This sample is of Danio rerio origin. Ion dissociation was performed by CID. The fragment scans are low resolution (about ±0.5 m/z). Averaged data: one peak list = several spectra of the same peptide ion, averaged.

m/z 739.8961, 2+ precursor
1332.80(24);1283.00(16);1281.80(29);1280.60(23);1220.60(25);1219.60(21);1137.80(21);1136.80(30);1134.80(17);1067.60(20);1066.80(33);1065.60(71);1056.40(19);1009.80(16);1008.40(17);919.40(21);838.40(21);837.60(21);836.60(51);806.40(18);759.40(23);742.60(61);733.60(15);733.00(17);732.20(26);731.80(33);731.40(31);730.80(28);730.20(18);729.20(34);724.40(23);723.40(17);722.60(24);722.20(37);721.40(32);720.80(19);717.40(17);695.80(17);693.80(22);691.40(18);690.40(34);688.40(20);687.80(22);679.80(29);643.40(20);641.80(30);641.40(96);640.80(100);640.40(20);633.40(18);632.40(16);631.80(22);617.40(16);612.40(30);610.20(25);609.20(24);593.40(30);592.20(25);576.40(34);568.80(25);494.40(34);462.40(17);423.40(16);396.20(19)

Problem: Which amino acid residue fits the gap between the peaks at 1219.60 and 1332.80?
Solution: Observed difference: 113.20. Matching residue: leucine or isoleucine (L/I). Residue mass: 113.08.

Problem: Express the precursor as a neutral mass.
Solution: M = (m/z − 1.00728) × 2 = 1477.778 Da.

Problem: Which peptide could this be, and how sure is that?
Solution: VVGSAGGDDKVAYLK (secure)

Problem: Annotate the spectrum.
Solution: 423.40: y3; 494.40: y4; 593.40: y5; 721.40: y6; 836.60: y7; 1065.60: y10; 1136.80: y11; 612.40: y12(2+); 1280.60: y13; 640.80: y13(2+); 690.40: y14(2+); 643.40: b8; 1219.60: b13; 1332.80: b14; 576.40: y5-NH3; 396.20: b5-H2O; 837.60: y7 M+1; 1137.80: y11 M+1

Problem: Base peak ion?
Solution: Ion: y13(2+). m/z: 640.80. Corresponds to the last 13 residues (GSAGGDDKVAYLK), charge 2+.

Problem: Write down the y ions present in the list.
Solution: y3, y4, y5, y6, y7, y10, y11, y12, y13 and y14.